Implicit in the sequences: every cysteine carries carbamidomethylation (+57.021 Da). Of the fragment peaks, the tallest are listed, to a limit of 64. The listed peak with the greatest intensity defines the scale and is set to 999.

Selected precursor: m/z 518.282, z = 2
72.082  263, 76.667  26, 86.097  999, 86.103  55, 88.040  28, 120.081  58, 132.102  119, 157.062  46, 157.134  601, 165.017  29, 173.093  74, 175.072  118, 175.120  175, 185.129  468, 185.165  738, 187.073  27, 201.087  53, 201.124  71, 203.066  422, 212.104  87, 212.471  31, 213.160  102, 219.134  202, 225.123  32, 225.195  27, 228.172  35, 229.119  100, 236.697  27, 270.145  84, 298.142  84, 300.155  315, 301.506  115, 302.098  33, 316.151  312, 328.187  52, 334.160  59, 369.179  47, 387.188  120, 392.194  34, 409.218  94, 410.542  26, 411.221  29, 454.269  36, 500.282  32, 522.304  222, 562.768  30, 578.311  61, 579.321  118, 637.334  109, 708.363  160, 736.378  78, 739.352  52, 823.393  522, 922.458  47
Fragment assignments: 175.120 is y1, 409.218 is y3, 522.304 is y4, 637.334 is y5, 708.363 is y6, 823.393 is y7, 922.458 is y8, 213.160 is b2, 328.187 is b3, 392.194 is y3-17, 185.165 is a2, 157.134 is int(IA-28), 185.129 is int(IA), 187.073 is int(DA), 201.124 is int(DI-28), 229.119 is int(DI), 300.155 is int(ADI), 302.098 is int(DAD), 72.082 is imm(V), 86.097 is imm(L/I), 88.040 is imm(D)
Proposed peptide: LVDADIAYR, high
PTMs: none
Cleavages seen: 7 of 8
Measured neutral mass: 1034.549 Da
Order taken from the database: A7-Y8

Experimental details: Sample: Streptomyces peucetius subsp. caesius. The sample was digested using trypsin. The spectra come from Q Exactive HF, and fragmentation was by HCD.